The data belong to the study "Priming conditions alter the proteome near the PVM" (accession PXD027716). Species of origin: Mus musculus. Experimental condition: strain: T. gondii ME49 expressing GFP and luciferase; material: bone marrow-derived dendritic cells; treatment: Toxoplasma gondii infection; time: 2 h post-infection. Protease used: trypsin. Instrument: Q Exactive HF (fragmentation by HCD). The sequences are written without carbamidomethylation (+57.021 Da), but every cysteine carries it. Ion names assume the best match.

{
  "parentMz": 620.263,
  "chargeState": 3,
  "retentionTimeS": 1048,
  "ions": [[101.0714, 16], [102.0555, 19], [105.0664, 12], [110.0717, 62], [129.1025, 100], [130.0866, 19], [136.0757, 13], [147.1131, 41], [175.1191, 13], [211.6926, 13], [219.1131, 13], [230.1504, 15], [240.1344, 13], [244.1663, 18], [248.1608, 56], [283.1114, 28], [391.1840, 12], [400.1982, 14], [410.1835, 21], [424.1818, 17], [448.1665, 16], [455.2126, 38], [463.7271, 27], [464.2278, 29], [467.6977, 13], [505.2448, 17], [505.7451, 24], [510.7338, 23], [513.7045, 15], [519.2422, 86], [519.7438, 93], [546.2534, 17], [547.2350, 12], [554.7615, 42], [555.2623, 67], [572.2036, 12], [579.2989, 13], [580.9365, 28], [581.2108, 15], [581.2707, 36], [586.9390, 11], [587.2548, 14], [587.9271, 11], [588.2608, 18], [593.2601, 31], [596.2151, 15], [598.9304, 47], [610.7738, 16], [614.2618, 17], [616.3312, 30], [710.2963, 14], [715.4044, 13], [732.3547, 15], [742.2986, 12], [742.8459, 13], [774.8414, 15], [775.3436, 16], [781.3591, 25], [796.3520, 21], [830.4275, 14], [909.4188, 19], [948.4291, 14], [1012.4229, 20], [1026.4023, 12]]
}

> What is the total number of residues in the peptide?
The peptide is 15 residues long.

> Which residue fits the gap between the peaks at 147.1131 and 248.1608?
A difference of 101.0477 is observed; it matches threonine (T), residue mass 101.0477.

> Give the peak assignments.
ion	m/z
immonium E	102.0555
immonium H	110.0717
y1-H2O+	129.1025
y1-NH3+	130.0866
immonium Y	136.0757
y1+	147.1131
y2-H2O+	230.1504
y2+	248.1608
a2+	283.1114
internal YHV	400.1982
b6++	424.1818
b3+	448.1665
b7++	467.6977
a4+	519.2422
b4+	547.2350
parent-CH4SO+++	598.9304
parent-H2O+++	614.2618
b5+	710.2963
y7-CH4SO+	732.3547
y13-CH4SO++	742.8459
y13++	774.8414
y13++ isotope	775.3436
y7+	796.3520
y9-CH4SO+	948.4291
y9+	1012.4229

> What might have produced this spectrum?
M(+15.99)YHVYHSESM(+15.99)NAETK [0.99]

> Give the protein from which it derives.
Rho GTPase activating protein 4 (Arhgap4, B1AUY3), residues 181 to 195; the same sequence is also encoded elsewhere (other genes: 1).

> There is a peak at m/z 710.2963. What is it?
The signal at m/z 710.2963 is annotated b5+: the first 5 residues (MYHVY), charge 1+.

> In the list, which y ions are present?
y1, y2, y7, y9 and y13.

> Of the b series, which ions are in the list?
b3, b4, b5, b6 and b7.